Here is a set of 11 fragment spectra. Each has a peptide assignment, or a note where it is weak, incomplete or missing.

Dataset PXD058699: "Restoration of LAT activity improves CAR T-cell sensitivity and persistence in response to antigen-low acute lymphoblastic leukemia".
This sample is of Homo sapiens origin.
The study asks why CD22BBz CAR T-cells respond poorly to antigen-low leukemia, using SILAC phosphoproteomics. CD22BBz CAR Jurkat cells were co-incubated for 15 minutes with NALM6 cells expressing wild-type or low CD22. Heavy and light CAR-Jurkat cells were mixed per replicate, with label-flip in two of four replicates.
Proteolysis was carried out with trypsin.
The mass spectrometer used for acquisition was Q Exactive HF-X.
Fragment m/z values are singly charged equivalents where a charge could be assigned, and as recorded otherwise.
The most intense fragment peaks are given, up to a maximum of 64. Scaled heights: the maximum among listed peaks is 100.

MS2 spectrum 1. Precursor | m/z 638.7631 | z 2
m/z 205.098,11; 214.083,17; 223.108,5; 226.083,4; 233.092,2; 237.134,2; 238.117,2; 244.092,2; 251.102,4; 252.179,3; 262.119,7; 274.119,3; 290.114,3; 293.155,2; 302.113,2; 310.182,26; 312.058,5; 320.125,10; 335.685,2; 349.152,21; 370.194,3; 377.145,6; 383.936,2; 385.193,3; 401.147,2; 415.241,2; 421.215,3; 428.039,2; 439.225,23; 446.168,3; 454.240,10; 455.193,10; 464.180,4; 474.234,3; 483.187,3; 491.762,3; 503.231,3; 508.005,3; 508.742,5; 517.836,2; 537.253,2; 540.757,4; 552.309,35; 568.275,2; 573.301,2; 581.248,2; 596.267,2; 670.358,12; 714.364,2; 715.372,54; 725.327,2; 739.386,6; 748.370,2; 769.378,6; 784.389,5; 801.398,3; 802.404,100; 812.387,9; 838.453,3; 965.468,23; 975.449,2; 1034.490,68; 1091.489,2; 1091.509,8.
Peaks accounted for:
b3-H3PO4	214.083
YS-CO internal	223.108
YS-H2O internal	233.092
YS internal	251.102
y2-NH3	293.155
y2	310.182
b3	312.058
b4-H3PO4	377.145
y3-H2O	421.215
y3	439.225
b5-H3PO4	464.180
y7-H2O²⁺	474.234
y4	552.309
y5	715.372
y6-H2O	784.389
y6	802.404
y7	965.468
y8-H3PO4	1034.490
y9-H3PO4	1091.509
Best candidate: SGS[Phospho]YSYLEER[Label:13C(6)]
Probability: 0.95
Close rivals: S[Phospho]GSYSYLEER[Label:13C(6)] (confidence 0.05)
Too few site-determining ions to place the modification firmly.
Mods: phosphorylation on S3 and a heavy SILAC label on R10; Elemental formula: C45[13C]6H76N13O23P; Precursor mass error: +0.0 ppm

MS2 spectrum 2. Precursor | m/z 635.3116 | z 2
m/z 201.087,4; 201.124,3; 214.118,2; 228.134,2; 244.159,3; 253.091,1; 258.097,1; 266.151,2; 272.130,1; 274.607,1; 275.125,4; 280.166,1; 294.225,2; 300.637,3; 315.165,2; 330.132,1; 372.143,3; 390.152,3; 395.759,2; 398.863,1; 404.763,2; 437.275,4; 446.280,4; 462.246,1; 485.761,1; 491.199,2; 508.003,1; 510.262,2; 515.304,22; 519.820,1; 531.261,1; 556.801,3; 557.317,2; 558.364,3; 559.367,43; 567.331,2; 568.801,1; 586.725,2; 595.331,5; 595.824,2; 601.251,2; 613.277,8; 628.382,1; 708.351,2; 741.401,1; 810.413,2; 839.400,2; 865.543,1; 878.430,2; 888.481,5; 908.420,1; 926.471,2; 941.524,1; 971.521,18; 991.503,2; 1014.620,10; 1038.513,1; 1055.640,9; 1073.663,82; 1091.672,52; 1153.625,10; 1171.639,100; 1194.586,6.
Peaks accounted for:
b2	201.124
y2	294.225
y7-H3PO4²⁺	395.759
b4-H3PO4	446.280
y5	559.367
b5-H3PO4	613.277
y6-H3PO4	628.382
y6-H2O	708.351
b8-H3PO4	878.430
y7	888.481
y8-H3PO4	971.521
b9-H3PO4	991.503
Best candidate: SLT[Phospho]R[Label:13C(6)]S[Phospho]PPAIR[Label:13C(6)]
Probability: 0.95
Close rivals: S[Phospho]LTR[Label:13C(6)]S[Phospho]PPAIR[Label:13C(6)] (confidence 0.05)
Too few site-determining ions to place the modification firmly.
Mods: phosphorylation on T3, a heavy SILAC label on R4, phosphorylation on S5 and a heavy SILAC label on R10; Elemental formula: C35[13C]12H86N16O20P2; Precursor mass error: +0.3 ppm

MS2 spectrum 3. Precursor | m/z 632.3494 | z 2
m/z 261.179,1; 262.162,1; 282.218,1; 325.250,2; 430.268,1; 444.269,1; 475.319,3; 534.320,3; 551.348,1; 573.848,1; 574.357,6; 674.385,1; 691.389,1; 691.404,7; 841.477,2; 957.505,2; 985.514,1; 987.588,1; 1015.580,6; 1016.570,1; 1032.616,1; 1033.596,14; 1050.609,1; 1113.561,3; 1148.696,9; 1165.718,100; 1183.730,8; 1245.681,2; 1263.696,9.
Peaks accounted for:
b2	325.250
b8-H3PO4²⁺	444.269
y4	475.319
b4-NH3	534.320
b4	551.348
b6-H3PO4	691.404
y8-H3PO4	841.477
a8	957.505
b8	985.514
b9-H3PO4	1015.580
b9	1113.561
precursor	1263.696
Best candidate: R[Label:13C(6)]R[Label:13C(6)]PEAS[Phospho]PVQK[Label:2H(4)]
Probability: 0.90
Mods: a heavy SILAC label on R1, a heavy SILAC label on R2, phosphorylation on S6 and a SILAC label on K10; Elemental formula: C37[13C]12H83[2H]4N18O18P; Precursor mass error: +0.4 ppm; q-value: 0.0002

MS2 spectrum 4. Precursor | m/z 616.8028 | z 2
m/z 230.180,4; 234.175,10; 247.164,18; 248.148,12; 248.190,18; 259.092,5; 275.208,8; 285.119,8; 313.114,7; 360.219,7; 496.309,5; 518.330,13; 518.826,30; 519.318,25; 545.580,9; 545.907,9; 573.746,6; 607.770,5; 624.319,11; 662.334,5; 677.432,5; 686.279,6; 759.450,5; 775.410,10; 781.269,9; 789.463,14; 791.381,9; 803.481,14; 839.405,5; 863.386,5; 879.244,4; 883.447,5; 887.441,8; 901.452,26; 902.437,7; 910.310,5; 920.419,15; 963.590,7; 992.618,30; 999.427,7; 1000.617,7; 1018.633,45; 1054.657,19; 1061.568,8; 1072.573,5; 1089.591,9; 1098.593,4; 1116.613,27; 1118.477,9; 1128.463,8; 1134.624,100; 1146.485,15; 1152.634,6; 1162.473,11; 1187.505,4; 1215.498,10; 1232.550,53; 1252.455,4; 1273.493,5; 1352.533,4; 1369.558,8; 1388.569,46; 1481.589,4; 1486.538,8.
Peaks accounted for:
y2-H2O	230.180
b2	234.175
y2	248.190
b4-H3PO4	360.219
y6-H3PO4	677.432
y6	775.410
b8-H3PO4	887.441
y8-H3PO4	901.452
y8	999.427
Best candidate: TK[Label:2H(4)]GS[Phospho]PR[Label:13C(6)]TS[Phospho]PK[Label:2H(4)]
Probability: 0.55
Close rivals: TK[Label:2H(4)]GS[Phospho]PR[Label:13C(6)]T[Phospho]SPK[Label:2H(4)] (confidence 0.10)
Too few site-determining ions to place the modification firmly.

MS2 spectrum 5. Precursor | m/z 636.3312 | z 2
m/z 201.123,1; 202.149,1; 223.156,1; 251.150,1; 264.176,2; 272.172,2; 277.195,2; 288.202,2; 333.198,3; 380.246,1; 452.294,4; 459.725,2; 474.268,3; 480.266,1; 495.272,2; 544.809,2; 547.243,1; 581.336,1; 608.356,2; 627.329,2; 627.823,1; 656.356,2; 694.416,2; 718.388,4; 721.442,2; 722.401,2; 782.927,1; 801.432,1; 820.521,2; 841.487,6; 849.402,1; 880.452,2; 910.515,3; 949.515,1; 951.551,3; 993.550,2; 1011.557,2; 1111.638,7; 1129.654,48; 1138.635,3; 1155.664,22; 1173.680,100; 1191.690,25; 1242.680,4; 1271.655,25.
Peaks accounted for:
b2	264.176
y2-NH3	277.195
b3-H3PO4	333.198
y4	452.294
b4-H3PO4	480.266
y5	581.336
precursor-H2O²⁺	627.329
precursor-NH3²⁺	627.823
y6	694.416
y7	841.487
y8-H3PO4	910.515
b9-H3PO4	993.550
y9-H3PO4	1011.557
precursor	1271.655
Best candidate: R[Label:13C(6)]TS[Phospho]FLEGTLR[Label:13C(6)]
Probability: 0.90
Mods: a heavy SILAC label on R1, phosphorylation on S3 and a heavy SILAC label on R10; Elemental formula: C39[13C]12H87N16O19P; Precursor mass error: +0.4 ppm; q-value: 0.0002

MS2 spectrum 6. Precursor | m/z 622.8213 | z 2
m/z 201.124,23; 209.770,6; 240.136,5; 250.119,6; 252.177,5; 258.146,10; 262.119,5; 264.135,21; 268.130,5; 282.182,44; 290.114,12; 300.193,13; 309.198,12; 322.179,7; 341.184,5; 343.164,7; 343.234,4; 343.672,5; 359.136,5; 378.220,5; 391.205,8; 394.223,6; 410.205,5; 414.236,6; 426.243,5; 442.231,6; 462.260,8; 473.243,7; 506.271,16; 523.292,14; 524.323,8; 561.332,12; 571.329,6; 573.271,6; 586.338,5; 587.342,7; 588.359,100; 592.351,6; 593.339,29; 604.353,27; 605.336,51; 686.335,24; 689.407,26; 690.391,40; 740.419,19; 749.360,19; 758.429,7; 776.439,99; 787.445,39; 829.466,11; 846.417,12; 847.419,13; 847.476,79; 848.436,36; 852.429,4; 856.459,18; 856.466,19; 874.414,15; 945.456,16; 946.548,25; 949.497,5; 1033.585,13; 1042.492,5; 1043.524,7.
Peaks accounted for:
b2	201.124
SVA-H2O internal	240.136
SVA internal	258.146
b3-H2O	282.182
b3	300.193
y2	309.198
y5²⁺	343.672
y3-H3PO4	378.220
y5-H3PO4	588.359
y5	686.335
y6-H3PO4	689.407
y7-H3PO4	776.439
y8-H3PO4	847.476
y7	874.414
y8	945.456
y9-H3PO4	946.548
y10-H3PO4	1033.585
Best candidate: LSVASTPIS[Phospho]QR[Label:13C(6)]
Probability: 0.99
Mods: phosphorylation on S9 and a heavy SILAC label on R11; Elemental formula: C43[13C]6H88N15O20P; Precursor mass error: +0.9 ppm; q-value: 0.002

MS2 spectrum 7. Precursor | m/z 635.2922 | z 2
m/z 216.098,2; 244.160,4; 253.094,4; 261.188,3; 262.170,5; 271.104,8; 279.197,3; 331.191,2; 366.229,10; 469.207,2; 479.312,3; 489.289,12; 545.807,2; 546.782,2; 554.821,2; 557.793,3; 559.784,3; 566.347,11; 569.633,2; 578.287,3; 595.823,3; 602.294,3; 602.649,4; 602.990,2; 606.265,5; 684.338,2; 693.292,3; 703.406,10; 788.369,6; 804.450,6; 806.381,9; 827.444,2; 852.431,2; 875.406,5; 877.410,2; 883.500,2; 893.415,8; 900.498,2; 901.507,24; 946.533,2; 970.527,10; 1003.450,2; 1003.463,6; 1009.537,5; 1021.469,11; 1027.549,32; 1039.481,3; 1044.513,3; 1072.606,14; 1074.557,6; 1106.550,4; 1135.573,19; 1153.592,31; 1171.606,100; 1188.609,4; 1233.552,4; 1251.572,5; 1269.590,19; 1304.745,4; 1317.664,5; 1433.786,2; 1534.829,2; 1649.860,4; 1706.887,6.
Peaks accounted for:
y2-H2O	261.188
y2-NH3	262.170
b4-H3PO4	271.104
y2	279.197
y3	366.229
b6-H3PO4	469.207
y4	479.312
y11-H3PO4²⁺	557.793
y5	566.347
b7-H3PO4	606.265
b8-H3PO4	693.292
y6	703.406
y7	804.450
b9-H3PO4	806.381
y8-H2O	883.500
b10-H3PO4	893.415
y8	901.507
y9-H3PO4	970.527
b11-H3PO4	1021.469
y10-H3PO4	1027.549
Best candidate: GSGS[Phospho]PTHSLSQK[Label:2H(4)]
Probability: 0.95
Mods: phosphorylation on S4 and a SILAC label on K12; Elemental formula: C48H77[2H]4N16O22P; Precursor mass error: -0.1 ppm

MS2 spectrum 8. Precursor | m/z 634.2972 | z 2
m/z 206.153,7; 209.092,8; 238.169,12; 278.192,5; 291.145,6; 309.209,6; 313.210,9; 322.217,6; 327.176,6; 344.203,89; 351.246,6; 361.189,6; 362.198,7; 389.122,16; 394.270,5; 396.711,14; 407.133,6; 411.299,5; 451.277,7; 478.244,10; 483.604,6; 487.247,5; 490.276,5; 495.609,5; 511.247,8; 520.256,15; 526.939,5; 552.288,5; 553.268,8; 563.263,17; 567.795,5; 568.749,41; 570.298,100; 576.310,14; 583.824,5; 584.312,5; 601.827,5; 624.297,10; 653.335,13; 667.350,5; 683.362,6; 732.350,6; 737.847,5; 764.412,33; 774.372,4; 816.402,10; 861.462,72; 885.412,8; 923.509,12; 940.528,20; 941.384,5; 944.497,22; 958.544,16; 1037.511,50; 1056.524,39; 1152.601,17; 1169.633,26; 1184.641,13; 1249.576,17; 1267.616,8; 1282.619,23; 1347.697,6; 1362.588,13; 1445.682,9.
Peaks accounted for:
b2-NH3	209.092
y2	238.169
y3	309.209
b3-H2O	389.122
b3	407.133
y5	451.277
y7	667.350
y8	764.412
y9	861.462
b9-H2O	941.384
y10-H3PO4	944.497
Best candidate: QPT[Phospho]PPSEAAASK[Label:2H(4)]
Probability: 0.99
Mods: phosphorylation on T3 and a SILAC label on K12; Elemental formula: C50H79[2H]4N14O22P; Precursor mass error: +0.3 ppm; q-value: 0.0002

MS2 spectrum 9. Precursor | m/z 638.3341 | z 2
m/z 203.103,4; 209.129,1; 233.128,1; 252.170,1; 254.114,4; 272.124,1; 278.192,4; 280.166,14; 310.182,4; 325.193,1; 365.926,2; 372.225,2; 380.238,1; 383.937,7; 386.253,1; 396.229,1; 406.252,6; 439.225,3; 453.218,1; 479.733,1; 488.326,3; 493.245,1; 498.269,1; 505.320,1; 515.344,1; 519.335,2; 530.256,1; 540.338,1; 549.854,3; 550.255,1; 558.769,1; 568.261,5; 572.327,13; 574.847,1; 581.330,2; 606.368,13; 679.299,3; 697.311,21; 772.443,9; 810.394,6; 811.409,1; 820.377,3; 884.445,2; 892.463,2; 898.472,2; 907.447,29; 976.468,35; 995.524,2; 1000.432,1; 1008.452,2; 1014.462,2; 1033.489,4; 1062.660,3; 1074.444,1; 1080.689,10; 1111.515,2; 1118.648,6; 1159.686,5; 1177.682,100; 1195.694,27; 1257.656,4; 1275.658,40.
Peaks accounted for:
y3	325.193
y4	396.229
b4	406.252
b6-H3PO4	572.327
y6	606.368
y8-H3PO4	772.443
precursor	1275.658
Best candidate: SVGR[Label:13C(6)]PS[Phospho]PLASGR[Label:13C(6)]
Probability: 0.80

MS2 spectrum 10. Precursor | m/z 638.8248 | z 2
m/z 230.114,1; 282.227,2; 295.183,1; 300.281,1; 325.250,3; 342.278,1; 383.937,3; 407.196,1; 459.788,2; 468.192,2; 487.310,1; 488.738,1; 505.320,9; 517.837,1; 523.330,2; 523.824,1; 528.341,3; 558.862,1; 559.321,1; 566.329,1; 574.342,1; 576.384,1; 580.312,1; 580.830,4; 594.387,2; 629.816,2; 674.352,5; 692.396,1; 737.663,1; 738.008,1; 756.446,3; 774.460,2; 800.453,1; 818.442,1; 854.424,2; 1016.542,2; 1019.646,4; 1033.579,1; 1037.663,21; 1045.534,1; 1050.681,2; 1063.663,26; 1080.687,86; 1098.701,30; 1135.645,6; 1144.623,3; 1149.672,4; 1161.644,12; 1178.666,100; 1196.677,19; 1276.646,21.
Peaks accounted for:
y3	295.183
b2	325.250
y8-NH3²⁺	468.192
y5	505.320
y6-H3PO4	574.342
precursor-H2O²⁺	629.816
b5-H3PO4	674.352
y8-H3PO4	854.424
y9-H3PO4	1016.542
precursor	1276.646
Best candidate: R[Label:13C(6)]R[Label:13C(6)]S[Phospho]LS[Phospho]PLGGR[Label:13C(6)]
Probability: 0.90
Mods: a heavy SILAC label on R1, a heavy SILAC label on R2, phosphorylation on S3, phosphorylation on S5 and a heavy SILAC label on R10; Elemental formula: C27[13C]18H85N19O19P2; Precursor mass error: +0.2 ppm; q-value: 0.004

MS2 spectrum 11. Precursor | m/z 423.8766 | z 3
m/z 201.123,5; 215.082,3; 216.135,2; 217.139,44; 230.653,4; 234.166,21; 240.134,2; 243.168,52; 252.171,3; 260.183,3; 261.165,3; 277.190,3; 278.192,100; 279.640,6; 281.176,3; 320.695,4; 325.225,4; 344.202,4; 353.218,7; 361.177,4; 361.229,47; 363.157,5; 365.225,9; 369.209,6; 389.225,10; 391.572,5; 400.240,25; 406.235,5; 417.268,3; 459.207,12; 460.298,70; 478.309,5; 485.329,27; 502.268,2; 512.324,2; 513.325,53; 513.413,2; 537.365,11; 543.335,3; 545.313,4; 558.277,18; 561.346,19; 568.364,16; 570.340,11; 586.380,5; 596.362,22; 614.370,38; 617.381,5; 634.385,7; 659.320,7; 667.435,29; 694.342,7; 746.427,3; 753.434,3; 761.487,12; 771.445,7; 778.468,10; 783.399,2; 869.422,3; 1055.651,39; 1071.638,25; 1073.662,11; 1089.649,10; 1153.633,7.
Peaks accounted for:
TV internal	201.123
b2-NH3	217.139
y4-H3PO4²⁺	230.653
b2	234.166
y2-H2O	260.183
y2-NH3	261.165
y2	278.192
y4²⁺	279.640
y5-H3PO4²⁺	281.176
y3-H3PO4	361.229
b4-H3PO4	400.240
y3	459.207
y4-H3PO4	460.298
b5-H3PO4	513.325
y4	558.277
y5-H3PO4	561.346
b6-H3PO4	614.370
y5	659.320
b6-H2O	694.342
Best candidate: AR[Label:13C(6)]PS[Phospho]LTVT[Phospho]PR[Label:13C(6)]
Probability: 0.99
Mods: a heavy SILAC label on R2, phosphorylation on S4, phosphorylation on T8 and a heavy SILAC label on R10; Elemental formula: C35[13C]12H86N16O20P2; Precursor mass error: -0.2 ppm; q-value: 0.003